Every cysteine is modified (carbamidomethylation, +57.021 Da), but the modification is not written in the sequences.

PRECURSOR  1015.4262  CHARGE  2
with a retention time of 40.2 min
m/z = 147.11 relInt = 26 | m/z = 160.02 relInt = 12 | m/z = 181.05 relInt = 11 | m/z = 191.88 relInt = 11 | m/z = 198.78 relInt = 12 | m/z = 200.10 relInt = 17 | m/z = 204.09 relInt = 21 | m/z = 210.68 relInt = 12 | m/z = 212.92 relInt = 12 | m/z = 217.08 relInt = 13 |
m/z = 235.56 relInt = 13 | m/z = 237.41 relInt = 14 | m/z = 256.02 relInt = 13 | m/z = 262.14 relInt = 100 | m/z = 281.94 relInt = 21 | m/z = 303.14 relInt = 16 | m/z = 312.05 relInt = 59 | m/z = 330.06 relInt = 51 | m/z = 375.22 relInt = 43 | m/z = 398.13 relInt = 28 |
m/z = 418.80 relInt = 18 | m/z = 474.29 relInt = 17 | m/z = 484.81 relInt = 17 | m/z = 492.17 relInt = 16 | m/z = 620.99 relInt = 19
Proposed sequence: EGNDFYHEM(+15.99)TDSNVIDK [45%]; else EGNDFYHEM(+15.99)TDSNVLDK [45%]
Mass alone cannot separate the I and L versions.
Ion assignments under the best match:
m/z = 147.11 relInt = 26 label = y1 | m/z = 160.02 relInt = 12 label = n/a | m/z = 181.05 relInt = 11 label = n/a | m/z = 191.88 relInt = 11 label = n/a | m/z = 198.78 relInt = 12 label = n/a | m/z = 200.10 relInt = 17 label = n/a | m/z = 204.09 relInt = 21 label = n/a | m/z = 210.68 relInt = 12 label = n/a | m/z = 212.92 relInt = 12 label = n/a | m/z = 217.08 relInt = 13 label = n/a |
m/z = 235.56 relInt = 13 label = n/a | m/z = 237.41 relInt = 14 label = n/a | m/z = 256.02 relInt = 13 label = n/a | m/z = 262.14 relInt = 100 label = y2 | m/z = 281.94 relInt = 21 label = n/a | m/z = 303.14 relInt = 16 label = n/a | m/z = 312.05 relInt = 59 label = n/a | m/z = 330.06 relInt = 51 label = n/a | m/z = 375.22 relInt = 43 label = y3 | m/z = 398.13 relInt = 28 label = b4-H2O |
m/z = 418.80 relInt = 18 label = n/a | m/z = 474.29 relInt = 17 label = y4 | m/z = 484.81 relInt = 17 label = n/a | m/z = 492.17 relInt = 16 label = n/a | m/z = 620.99 relInt = 19 label = n/a

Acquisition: Runs appear to be phosphoproteomic analyses (HAMMOC phosphopeptide enrichment) of Klebsiella pneumoniae and a magA-related sample. Protein digestion was performed with trypsin.